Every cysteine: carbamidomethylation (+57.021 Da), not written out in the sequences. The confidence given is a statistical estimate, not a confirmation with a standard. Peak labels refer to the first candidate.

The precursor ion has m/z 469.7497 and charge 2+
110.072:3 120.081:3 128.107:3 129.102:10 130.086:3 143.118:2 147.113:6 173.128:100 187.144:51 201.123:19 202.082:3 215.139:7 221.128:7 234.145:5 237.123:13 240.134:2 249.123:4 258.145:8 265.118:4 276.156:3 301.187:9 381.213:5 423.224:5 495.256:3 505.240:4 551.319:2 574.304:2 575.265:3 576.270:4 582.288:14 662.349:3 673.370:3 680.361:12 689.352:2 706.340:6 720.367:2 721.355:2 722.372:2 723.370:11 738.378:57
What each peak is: 120.081 is immonium F, 129.102 is y1-H2O, 130.086 is y1-NH3, 147.113 is y1, 173.128 is a2, 201.123 is b2, 202.082 is int. SN, 234.145 is y2, 240.134 is b3-H2O, 258.145 is b3, 381.213 is y3, 495.256 is y4, 582.288 is y5, 720.367 is y7-H2O, 721.355 is y7-NH3, 738.378 is y7
Sequence: TVGVSNFSK
Reliability: very strong
Lower-ranked matches: n/a
Modifications: none
Share of listed intensity explained: 59%
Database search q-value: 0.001
Protein match: Aldo-keto reductase family (A0A0F7SR71)
Protein positions: 174-182

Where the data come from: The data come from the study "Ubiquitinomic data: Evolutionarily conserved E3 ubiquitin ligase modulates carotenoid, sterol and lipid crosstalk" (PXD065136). Source species: Phaffia rhodozyma. The sample: strain: CBS 6938; genotype: wild type; material: cells; time: 12 h culture; extract: K-ε-GG ubiquitin remnant peptide enrichment. The protease here was trypsin. The measurements used Q Exactive HF-X as the mass spectrometer and HCD for fragmentation.